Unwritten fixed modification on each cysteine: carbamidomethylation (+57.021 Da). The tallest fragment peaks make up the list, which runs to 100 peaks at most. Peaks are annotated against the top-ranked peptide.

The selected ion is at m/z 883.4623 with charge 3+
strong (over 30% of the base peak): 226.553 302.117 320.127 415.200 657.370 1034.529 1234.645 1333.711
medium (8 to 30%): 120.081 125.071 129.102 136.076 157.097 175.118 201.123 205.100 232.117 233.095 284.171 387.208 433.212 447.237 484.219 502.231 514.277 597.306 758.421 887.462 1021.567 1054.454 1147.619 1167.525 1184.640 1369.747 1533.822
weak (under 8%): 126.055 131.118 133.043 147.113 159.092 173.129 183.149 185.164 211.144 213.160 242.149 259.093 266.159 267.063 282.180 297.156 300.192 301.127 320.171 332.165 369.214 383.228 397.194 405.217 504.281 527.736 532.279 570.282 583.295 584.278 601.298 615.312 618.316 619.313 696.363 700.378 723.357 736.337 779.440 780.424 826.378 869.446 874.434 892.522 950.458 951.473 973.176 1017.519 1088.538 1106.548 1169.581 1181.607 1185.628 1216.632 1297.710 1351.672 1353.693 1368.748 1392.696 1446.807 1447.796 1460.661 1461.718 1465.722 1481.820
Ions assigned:
120.08 → immonium F
136.08 → immonium Y
175.12 → y1+
405.22 → a3+
433.21 → b3+
527.74 → b8++
584.28 → b9++
779.44 → y6+
826.38 → b6+
892.52 → y7+
1021.57 → y8+
1054.45 → b8+
1167.53 → b9+
1184.64 → y9+
1297.71 → y10+
1351.67 → b11+
1368.75 → y11+
1369.75 → y11+ isotope
1481.82 → y12+
Putative peptide: FRETYENNIIALYELAELYKR (probable, 90%)
Mods: none | Molecular formula: C122H186N30O36 | Monoisotopic mass: 2647.3646 Da | Precursor mass error: +0.2 ppm | Backbone bonds with an ion: 11 of 20 | Protein: Tetratricopeptide repeat protein (Ferpe_1288, H9UCX5) | Measured neutral mass: 2647.365 Da

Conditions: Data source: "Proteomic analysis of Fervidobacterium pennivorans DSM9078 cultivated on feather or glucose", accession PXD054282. The material is from Fervidobacterium pennivorans DSM 9078. Peptides were produced with trypsin as the protease. Instrument = Orbitrap Exploris 480.